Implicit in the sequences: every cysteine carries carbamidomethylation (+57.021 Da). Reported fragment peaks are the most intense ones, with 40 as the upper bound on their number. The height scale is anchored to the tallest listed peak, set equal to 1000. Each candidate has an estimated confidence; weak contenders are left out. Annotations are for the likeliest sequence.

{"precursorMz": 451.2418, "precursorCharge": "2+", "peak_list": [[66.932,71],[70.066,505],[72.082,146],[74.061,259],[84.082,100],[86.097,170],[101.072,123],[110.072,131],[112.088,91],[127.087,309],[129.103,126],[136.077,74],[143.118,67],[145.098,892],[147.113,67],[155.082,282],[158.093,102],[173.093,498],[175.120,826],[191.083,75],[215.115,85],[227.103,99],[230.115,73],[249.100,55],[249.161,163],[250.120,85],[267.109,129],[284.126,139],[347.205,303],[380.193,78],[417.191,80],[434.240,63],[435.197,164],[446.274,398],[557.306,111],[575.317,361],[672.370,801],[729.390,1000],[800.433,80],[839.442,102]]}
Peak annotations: 70.066 = immonium P | 72.082 = immonium V | 74.061 = a1 | 112.088 = immonium R-NH3 | 145.098 = a2 | 155.082 = b2-H2O | 158.093 = y1-NH3 | 173.093 = b2 | 175.120 = y1 | 227.103 = internal-PE | 230.115 = b3 | 284.126 = internal-GPE | 347.205 = y3 | 446.274 = y4 | 557.306 = y5-H2O | 575.317 = y5 | 672.370 = y6 | 729.390 = y7 | 800.433 = y8
Possible peptides:
- TAGPEVTAR, confident, 99%
Modifications: none
Molecular formula: C37H64N12O14
Precursor mass error: +2.8 ppm
Share of listed intensity explained: 75%
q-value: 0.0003
Protein: phospholipase C (plcN1, A0ABY3YUT3)
Position in protein: 592-600
Stretches of unproven order: T7-A8

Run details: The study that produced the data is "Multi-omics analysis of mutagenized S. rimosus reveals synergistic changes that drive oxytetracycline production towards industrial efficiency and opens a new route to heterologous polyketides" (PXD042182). The sample was prepared from Streptomyces rimosus subsp. rimosus. Experimental condition: material: cells. Cleavage enzyme: trypsin. Spectra from Q Exactive HF. Fragments with a clear isotope pattern were recalculated as singly charged ions.